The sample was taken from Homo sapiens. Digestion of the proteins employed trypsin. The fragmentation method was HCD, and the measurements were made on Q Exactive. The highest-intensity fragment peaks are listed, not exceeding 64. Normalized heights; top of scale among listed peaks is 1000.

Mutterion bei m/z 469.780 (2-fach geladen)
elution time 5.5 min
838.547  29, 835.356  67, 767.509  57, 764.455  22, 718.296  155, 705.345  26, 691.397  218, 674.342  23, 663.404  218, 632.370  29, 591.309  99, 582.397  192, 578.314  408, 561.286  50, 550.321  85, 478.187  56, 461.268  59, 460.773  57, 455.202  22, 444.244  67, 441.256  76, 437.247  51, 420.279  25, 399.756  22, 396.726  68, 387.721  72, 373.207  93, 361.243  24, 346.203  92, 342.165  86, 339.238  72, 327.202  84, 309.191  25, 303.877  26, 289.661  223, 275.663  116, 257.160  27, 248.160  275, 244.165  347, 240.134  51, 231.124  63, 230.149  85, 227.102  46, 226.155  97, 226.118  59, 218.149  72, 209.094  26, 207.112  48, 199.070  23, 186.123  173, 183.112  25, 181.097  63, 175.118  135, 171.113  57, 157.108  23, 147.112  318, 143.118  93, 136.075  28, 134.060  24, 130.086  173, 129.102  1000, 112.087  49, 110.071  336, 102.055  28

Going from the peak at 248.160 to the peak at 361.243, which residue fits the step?
Measured gap 113.083 versus residue mass 113.084: a match to leucine or isoleucine (L/I).

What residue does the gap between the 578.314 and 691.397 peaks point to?
The separation is 113.083, consistent with leucine or isoleucine (L/I) at residue mass 113.084.

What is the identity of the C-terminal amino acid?
That is lysine (K).

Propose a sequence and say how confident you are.
RIGNHITK
Probability correct: 90%
Runners-up: none in contention

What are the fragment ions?
immonium H: 110.071
immonium R-NH3: 112.087
y_1-H2O: 129.102
y_1-NH3: 130.086
y_1: 147.112
y_2-H2O: 230.149
y_2: 248.160
b_5²⁺: 289.661
b_6²⁺: 346.203
y_3: 361.243
b_7-H2O²⁺: 387.721
b_7²⁺: 396.726
b_4: 441.256
prec-H2O²⁺: 460.773
prec-NH3²⁺: 461.268
a_5: 550.321
b_5-NH3: 561.286
b_5: 578.314
a_6: 663.404
b_6: 691.397

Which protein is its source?
Insulin-degrading enzyme (IDE, P14735), residues 49 to 56.

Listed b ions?
b4, b5, b6 and b7.